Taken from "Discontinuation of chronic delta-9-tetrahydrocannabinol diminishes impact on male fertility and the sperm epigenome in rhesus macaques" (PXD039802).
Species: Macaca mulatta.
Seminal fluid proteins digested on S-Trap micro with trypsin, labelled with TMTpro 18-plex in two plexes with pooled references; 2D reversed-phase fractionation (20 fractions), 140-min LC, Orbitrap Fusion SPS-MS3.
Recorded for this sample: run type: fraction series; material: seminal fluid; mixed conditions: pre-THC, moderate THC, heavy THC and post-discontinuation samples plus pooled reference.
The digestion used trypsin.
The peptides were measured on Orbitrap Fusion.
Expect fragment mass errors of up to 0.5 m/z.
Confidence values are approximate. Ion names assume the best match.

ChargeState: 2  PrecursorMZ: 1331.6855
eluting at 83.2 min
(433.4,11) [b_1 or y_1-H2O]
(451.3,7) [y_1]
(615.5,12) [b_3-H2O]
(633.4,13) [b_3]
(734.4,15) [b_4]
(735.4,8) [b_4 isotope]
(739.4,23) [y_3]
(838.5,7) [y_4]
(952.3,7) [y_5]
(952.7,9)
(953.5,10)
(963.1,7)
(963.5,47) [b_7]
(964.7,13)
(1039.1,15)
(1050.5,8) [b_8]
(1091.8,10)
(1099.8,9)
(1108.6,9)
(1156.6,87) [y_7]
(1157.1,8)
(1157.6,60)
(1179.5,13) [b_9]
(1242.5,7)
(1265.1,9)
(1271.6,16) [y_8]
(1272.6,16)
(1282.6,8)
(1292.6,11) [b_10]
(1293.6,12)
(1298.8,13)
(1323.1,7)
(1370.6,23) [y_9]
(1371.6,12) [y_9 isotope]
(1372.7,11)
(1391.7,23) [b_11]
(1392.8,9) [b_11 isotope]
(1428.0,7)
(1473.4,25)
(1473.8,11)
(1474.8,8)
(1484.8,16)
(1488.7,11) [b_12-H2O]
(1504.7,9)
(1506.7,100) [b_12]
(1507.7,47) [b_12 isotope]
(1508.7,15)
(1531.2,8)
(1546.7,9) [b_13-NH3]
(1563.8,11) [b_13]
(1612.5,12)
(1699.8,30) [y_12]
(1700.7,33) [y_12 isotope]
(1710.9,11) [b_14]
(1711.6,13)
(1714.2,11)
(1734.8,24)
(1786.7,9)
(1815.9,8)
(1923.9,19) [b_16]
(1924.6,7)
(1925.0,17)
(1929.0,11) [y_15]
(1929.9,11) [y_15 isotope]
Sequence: [+304.2071]-QTVTGGDSEIVDGFNVC[+57.0215]QK[+304.2071] (confidence 99%)
Modified residues: a TMTpro tag on the N-terminus, carbamidomethylation on C17 and a TMTpro tag on K19
Elemental formula: C101[13C]14H186N26[15N]4O39S
Monoisotopic mass: 2661.3565 Da
Share of listed intensity explained: 60%
Measured neutral mass: 2661.356 Da